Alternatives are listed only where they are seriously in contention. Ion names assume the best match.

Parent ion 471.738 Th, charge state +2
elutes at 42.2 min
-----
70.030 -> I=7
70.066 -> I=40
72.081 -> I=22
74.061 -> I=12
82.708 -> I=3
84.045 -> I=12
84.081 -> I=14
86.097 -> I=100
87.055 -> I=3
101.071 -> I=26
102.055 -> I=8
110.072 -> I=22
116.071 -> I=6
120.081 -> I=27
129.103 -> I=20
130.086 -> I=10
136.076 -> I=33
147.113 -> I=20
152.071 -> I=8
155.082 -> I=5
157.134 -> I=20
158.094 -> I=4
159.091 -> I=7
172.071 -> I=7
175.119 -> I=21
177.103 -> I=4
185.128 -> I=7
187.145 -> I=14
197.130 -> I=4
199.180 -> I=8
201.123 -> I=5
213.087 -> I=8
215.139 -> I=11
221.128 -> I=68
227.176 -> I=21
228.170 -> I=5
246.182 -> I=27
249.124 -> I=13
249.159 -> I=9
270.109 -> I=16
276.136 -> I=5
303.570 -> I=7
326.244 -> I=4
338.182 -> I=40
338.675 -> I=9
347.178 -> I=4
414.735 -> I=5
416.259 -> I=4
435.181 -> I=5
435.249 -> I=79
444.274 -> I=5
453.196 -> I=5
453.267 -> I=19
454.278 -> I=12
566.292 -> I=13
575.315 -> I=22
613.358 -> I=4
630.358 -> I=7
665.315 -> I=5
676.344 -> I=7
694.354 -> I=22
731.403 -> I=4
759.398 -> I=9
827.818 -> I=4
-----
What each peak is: 175.119 [y1], 338.182 [y2], 566.292 [y4], 694.354 [y5], 249.124 [b2], 158.094 [y1-NH3], 676.344 [y5-H2O], 338.675 [y5-H2O²⁺], 74.061 [a1], 221.128 [a2], 84.045 [imm(Q-NH3)], 86.097 [imm(L/I)], 101.071 [imm(Q)], 120.081 [imm(F)], 136.076 [imm(Y)]
Hits:
1. TFQIDYR (90%)
PTMs: none; Chemical formula: C43H63N11O13; Calculated monoisotopic mass: 941.4607 Da; Intensity explained: 42%; Cleavages seen: 4 of 6; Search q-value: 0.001; Protein match: Beta-galactosidase (GLB1, Q58D55); Location: 30-36; Order not shown by the fragments: T1-F2, I4-D5

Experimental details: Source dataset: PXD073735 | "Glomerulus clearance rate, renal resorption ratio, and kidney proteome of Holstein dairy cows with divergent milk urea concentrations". organism=Bos taurus. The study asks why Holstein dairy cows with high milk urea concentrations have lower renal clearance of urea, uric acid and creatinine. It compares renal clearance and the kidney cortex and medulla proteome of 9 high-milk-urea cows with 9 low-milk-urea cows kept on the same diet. Conditions of this sample: strain: German Holstein; material: kidney cortex and medulla; medium: total mixed ration, 15% crude protein. Proteins were proteolysed with trypsin. What were the spectra measured on? Q Exactive HF.